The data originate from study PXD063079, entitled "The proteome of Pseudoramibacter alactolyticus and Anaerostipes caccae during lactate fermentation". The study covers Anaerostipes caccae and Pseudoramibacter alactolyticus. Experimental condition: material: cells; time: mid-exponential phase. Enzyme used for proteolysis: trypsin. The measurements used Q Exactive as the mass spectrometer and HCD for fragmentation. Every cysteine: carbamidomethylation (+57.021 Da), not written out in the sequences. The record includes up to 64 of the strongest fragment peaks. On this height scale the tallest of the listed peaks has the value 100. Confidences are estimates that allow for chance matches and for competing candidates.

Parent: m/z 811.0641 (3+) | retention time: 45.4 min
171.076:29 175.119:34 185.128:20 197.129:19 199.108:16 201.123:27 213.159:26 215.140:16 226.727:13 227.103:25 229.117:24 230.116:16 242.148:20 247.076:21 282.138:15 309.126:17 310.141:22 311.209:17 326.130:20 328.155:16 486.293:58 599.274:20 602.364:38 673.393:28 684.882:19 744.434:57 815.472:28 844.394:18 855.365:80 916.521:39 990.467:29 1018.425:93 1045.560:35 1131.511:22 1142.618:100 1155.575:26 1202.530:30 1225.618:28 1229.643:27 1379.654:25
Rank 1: MGHVDSEVYLASPETAAASAVLGR, fairly high
Mods: none
Elemental formula: C104H167N29O36S
Precursor error: -5.9 ppm
Share of listed intensity explained: 66%
Protein match: 3-isopropylmalate dehydratase large subunit (leuC, E6MGA0)
Position in protein: 390-413
Observed mass: 2430.170 Da
Stretches of unproven order: M1-H3, V4-V8, S19-G23
Peaks accounted for: 175.119 (y1), 185.128 (internal LA), 199.108 (internal PE-CO), 201.123 (internal EV-CO), 213.159 (internal VL), 227.103 (internal PE), 229.117 (internal EV), 230.116 (internal AAS), 326.130 (b3), 602.364 (y6), 673.393 (y7), 744.434 (y8), 815.472 (y9), 844.394 (b16(2+)), 855.365 (b8), 916.521 (y10), 1018.425 (b9), 1045.560 (y11), 1131.511 (b10), 1142.618 (y12), 1202.530 (b11), 1229.643 (y13)